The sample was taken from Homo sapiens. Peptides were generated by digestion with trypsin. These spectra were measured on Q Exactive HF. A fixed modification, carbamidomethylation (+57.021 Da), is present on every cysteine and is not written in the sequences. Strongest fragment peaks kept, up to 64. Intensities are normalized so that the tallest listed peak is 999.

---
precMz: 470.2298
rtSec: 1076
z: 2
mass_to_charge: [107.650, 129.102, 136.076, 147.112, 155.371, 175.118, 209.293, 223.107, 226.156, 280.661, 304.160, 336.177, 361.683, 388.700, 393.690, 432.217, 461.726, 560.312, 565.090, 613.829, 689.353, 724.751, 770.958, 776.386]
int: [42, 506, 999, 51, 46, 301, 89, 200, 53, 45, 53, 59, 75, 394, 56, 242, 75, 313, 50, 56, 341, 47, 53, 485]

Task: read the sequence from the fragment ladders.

The precursor's neutral mass is 938.445 Da, given m/z 470.2298 and charge 2+.

y series | from C-terminus | start H2O + H+ (19.018):
y1 175.118: +156.100 = R
y2 304.160: +129.042 = E
y3 432.217: +128.057 = Q
y4 560.312: +128.095 = K
y5 689.353: +129.041 = E
y6 776.386: +87.033 = S
Interval from the last y ion to the full peptide (MH+): 163.07 = Y

The spectrum matches YSEKQER, whose calculated mass is 938.446 Da.

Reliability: secure, 99%
Labelled peaks:
m/z 136.08: immonium Y
m/z 175.12: y1
m/z 223.11: a2
m/z 280.66: y4++
m/z 304.16: y2
m/z 336.18: y5-H2O++
m/z 388.70: y6++
m/z 432.22: y3
m/z 560.31: y4
m/z 689.35: y5
m/z 776.39: y6